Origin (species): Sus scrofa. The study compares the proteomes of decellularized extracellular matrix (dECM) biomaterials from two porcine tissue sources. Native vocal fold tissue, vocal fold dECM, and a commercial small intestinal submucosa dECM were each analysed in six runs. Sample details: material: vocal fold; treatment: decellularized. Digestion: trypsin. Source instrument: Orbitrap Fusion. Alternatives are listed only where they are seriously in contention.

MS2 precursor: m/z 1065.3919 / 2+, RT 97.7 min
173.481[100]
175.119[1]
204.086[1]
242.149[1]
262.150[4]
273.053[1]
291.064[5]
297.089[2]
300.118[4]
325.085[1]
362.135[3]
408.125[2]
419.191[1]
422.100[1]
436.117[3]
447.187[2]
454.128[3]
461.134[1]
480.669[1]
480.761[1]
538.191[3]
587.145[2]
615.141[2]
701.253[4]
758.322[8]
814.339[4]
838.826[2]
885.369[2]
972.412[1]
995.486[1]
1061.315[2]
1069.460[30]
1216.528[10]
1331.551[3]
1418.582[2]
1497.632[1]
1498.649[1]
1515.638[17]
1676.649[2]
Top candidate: EC(cm)YC(cm)PSDFPSALYC(cm)DSR (99%)
Mods: carboxymethylation on C2, carboxymethylation on C4 and carboxymethylation on C14 | Formula: C89H124N20O35S3 | Calculated monoisotopic mass: 2128.7700 Da | Mass error: -0.4 ppm | Share of listed intensity explained: 52% | Bonds covered: 14 of 16 | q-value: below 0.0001 | From protein: Proline and arginine rich end leucine rich repeat protein (PRELP, A0A8D0N186) | Protein positions: 118-134 | Taxon: Sus scrofa | Stretches of unproven order: E1-C2, C14-D15
Fragment ions: y9 at 1069.460, y13 at 1515.638, y10 at 1216.528, y13^2+ at 758.322, b2 at 291.064, y5 at 701.253, internal PSD at 300.118, y6 at 814.339, y2 at 262.150, b3-H2O at 436.117, b3 at 454.128, y4 at 538.191, y11 at 1331.551, y14 at 1676.649, y12 at 1418.582, internal PSDF at 447.187, internal C(cm)Y-CO at 297.089, y7 at 885.369, b4 at 615.141, a4 at 587.145, y14^2+ at 838.826, b8 at 1061.315, y8 at 972.412, internal C(cm)PSD at 461.134, b2-H2O at 273.053, internal C(cm)Y at 325.085, y1 at 175.119, y13-H2O at 1497.632